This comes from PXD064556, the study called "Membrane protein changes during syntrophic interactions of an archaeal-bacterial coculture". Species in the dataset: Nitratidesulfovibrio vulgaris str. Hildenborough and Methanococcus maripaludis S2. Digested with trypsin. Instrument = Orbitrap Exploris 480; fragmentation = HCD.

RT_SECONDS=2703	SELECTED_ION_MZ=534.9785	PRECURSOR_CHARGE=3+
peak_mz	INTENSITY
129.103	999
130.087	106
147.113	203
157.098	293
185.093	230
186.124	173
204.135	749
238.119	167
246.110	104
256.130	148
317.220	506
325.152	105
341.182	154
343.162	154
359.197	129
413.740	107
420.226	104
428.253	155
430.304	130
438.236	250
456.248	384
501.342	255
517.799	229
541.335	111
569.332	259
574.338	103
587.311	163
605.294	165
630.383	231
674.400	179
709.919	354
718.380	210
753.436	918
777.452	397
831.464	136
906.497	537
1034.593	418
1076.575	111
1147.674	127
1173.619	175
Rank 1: PSASLIKEFEAIIGK
How sure: 99%
Modifications: none
Mass error: +6.7 ppm
Explained intensity: 92%
Protein match: Glycolate oxidase, subunit GlcD (glcD, Q726S9)
Residues: 2-16
Organism: Nitratidesulfovibrio vulgaris
Peaks accounted for:
129.103	y1-H2O
753.436	y14^2+
204.135	y2
906.497	y8
317.220	y3
1034.593	y9
777.452	y7
456.248	b5
709.919	y13^2+
157.098	a2
569.332	b6
501.342	y5
438.236	b5-H2O
630.383	y6
185.093	b2
517.799	y9^2+
147.113	y1
674.400	y12^2+
1173.619	b11
186.124	y2-H2O
238.119	b3-H2O
587.311	b11^2+
428.253	a5
343.162	b4
256.130	b3
430.304	y4
359.197	int SASL
1147.674	y10
541.335	a6
413.740	b8^2+
130.087	y1-NH3
325.152	b4-H2O
246.110	int SAS
574.338	y10^2+